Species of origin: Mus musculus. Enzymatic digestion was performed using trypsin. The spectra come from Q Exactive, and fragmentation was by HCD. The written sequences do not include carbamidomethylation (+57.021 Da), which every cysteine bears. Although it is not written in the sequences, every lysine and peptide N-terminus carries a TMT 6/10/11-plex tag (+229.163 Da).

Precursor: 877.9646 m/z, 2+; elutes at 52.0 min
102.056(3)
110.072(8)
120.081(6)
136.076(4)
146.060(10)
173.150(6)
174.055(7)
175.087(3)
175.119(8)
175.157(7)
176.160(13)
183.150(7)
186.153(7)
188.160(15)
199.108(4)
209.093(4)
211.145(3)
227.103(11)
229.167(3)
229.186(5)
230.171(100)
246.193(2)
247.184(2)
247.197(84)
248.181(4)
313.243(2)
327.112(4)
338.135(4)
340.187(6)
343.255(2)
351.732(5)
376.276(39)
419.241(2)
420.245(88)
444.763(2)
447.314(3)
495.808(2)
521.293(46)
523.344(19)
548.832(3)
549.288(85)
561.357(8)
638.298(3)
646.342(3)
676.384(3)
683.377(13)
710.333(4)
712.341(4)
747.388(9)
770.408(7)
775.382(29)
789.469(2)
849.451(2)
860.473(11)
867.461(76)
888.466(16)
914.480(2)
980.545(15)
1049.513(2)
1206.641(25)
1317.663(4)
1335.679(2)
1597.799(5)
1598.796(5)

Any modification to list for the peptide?
Yes, the peptide is modified: oxidation to kynurenine on W1.

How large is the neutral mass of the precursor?
Result 1753.915 Da; calc: (m/z − 1.00728) × 2.

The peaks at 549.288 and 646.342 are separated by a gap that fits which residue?
The two peaks differ by 97.054; this matches proline (P), residue mass 97.053.

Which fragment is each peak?
- 376.28: y1 +K
- 523.34: y2 +F
- 683.38: y3 +C
- 770.41: y4 +S
- 867.46: y5 +P
- 980.55: y6 +L
- 1206.64: y8 +PE
- 1335.68: y9 +E
- 420.25: b1 +W[+3.9949]
- 549.29: b2 +E
- 646.34: b3 +P
- 775.38: b4 +E
- 888.47: b5 +L
- 849.45: y5-18
- 1317.66: y9-18
- 521.29: a2
- 747.39: a4
- 860.47: a5
- 183.15: int LP-28
- 199.11: int EP-28
- 209.09: int EP-18
- 211.15: int LP
- 227.10: int EP
- 340.19: int PEL
- 102.06: immonium E
- 120.08: immonium F
- 230.17: intact tag

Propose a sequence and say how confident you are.
W[+3.9949]EPELPSCFK (90%)

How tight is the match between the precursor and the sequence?
From the calculated m/z, 877.9630, an error of +1.8 ppm follows.

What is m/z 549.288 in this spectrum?
mz=549.288; ion=b2; description=the first 2 residues (WE), charge 1+

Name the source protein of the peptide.
Complement component receptor 1-like protein (Cr1l, Q64735), residues 329 to 338.

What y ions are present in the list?
y1, y2, y3, y4, y5, y6, y8 and y9.